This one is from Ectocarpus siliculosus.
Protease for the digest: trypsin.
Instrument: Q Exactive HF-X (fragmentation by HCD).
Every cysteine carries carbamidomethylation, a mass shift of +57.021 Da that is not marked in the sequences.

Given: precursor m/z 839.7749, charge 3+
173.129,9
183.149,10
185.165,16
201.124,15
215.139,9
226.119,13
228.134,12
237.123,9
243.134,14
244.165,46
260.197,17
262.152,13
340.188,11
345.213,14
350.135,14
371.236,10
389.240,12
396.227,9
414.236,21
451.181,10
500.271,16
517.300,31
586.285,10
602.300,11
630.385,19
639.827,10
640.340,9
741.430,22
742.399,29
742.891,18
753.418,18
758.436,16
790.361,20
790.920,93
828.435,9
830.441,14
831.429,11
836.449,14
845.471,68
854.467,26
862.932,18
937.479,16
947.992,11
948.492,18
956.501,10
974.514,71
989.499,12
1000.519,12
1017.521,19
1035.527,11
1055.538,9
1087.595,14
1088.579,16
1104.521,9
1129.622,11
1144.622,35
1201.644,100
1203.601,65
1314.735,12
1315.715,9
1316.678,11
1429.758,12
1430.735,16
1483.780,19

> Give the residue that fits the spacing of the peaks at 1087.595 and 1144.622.
The residue mass of glycine (G) is 57.021, which matches the gap of 57.027.

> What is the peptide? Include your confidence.
VDKAPLETYADIGGLESQIQEIK (confidence 0.99)

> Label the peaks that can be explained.
260.197 -> y2, 389.240 -> y3, 517.300 -> y4, 630.385 -> y5, 758.436 -> y6, 845.471 -> y7, 974.514 -> y8, 1087.595 -> y9, 1144.622 -> y10, 1201.644 -> y11, 1314.735 -> y12, 1429.758 -> y13, 414.236 -> b4, 753.418 -> b7, 854.467 -> b8, 1017.521 -> b9, 1088.579 -> b10, 1203.601 -> b11, 602.300 -> b11(2+), 1316.678 -> b12, 1430.735 -> b14, 371.236 -> y3-H2O, 500.271 -> y4-NH3, 828.435 -> y7-NH3, 956.501 -> y8-H2O, 1483.780 -> y14-NH3, 742.399 -> y14-NH3(2+), 396.227 -> b4-H2O, 836.449 -> b8-H2O, 215.139 -> int(LE-CO), 228.134 -> int(IGG), 243.134 -> int(LE), 340.188 -> int(PLE), 350.135 -> int(YAD), 451.181 -> int(TYAD)